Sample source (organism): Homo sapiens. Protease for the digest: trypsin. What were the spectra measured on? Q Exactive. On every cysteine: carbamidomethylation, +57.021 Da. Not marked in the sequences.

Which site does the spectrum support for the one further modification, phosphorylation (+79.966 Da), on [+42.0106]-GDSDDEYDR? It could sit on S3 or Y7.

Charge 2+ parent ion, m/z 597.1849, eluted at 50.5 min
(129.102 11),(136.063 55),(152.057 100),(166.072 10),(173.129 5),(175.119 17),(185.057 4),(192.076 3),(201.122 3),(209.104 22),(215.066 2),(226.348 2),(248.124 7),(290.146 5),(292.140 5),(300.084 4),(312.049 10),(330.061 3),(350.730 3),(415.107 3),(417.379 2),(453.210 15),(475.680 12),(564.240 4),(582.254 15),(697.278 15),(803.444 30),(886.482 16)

The observation of y3 at 453.210, y4 at 582.254 and y5 at 697.278 is consistent with S3 and inconsistent with Y7. Site assignment: S3 ([+42.0106]-GDS[+79.9663]DDEYDR).

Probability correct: 0.99
Labelled peaks: 175.12 (y1); 290.15 (y2); 453.21 (y3); 582.25 (y4); 697.28 (y5); 215.07 (b2); 564.24 (y4-H2O)